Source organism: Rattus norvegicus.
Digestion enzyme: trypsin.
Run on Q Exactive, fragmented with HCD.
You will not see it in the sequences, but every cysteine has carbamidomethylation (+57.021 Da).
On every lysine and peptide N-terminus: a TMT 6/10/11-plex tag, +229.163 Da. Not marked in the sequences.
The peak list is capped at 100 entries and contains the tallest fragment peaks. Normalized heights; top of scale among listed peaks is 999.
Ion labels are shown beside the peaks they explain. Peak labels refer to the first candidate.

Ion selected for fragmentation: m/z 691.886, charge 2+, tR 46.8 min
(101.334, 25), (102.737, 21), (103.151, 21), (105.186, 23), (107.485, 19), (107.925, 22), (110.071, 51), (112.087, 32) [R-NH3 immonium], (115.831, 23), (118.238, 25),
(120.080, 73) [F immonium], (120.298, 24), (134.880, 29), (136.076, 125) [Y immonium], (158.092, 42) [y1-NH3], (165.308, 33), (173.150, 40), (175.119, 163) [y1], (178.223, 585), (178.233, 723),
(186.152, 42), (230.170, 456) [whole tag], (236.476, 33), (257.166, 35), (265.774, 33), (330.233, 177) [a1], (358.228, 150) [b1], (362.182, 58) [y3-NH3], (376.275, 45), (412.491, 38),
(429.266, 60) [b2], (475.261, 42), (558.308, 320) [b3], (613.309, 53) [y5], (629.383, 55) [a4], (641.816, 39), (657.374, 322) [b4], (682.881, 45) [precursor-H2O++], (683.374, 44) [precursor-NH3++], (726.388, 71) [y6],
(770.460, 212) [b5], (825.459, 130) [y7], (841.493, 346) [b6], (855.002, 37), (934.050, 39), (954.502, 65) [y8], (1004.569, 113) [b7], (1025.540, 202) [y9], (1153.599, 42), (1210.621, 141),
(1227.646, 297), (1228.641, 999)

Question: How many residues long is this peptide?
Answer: It contains 10 residues.

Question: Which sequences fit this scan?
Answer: QAEVIAYFGR
Estimated probability: 99%

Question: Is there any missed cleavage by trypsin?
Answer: Missed cleavages: none.

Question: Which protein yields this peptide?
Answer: WD repeat-containing protein 35 (Wdr35, A6N6J5), residues 733 to 742.

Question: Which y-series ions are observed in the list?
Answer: y1, y5, y6, y7, y8 and y9.